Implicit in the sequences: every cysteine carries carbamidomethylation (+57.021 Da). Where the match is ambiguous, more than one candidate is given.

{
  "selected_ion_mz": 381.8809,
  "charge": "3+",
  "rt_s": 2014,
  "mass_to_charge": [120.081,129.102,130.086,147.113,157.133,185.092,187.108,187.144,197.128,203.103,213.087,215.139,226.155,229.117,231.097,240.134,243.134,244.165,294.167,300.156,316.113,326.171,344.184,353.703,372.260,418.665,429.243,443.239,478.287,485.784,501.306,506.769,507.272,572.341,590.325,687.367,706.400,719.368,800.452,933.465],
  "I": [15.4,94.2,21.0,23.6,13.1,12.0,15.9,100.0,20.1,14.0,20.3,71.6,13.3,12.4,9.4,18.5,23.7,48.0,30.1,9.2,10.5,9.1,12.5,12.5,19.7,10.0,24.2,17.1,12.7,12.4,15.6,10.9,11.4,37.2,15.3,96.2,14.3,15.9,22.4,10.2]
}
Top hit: LETLDAEKPK (confident)
Mods: none | Formula: C50H86N12O18 | Mass error: +2.2 ppm | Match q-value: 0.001 | Neutral mass: 1142.621 Da | Residues whose order the peaks leave open: L1-E2
Marked peaks: 147.11 (y(1) +K); 244.17 (y(2) +P); 372.26 (y(3) +K); 501.31 (y(4) +E); 572.34 (y(5) +A); 687.37 (y(6) +D); 800.45 (y(7) +L); 243.13 (b(2) +LE); 344.18 (b(3) +T); 129.10 (y(1)-H2O); 130.09 (y(1)-NH3); 226.16 (y(2)-H2O); 506.77 (y(9)-H2O^2); 326.17 (b(3)-H2O); 215.14 (a(2)); 203.10 (internal ET-CO); 213.09 (internal ET-H2O); 229.12 (internal LD); 231.10 (internal ET); 300.16 (internal LDA); 316.11 (internal DAE); 507.27 (y(9)-H2O^2 iso1)

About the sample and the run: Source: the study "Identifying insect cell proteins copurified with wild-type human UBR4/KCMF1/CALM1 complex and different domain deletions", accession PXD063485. This one is from Trichoplusia ni. The peptides result from digestion with trypsin. Mass spectrometer: Orbitrap Exploris 480. Fragmentation method: HCD.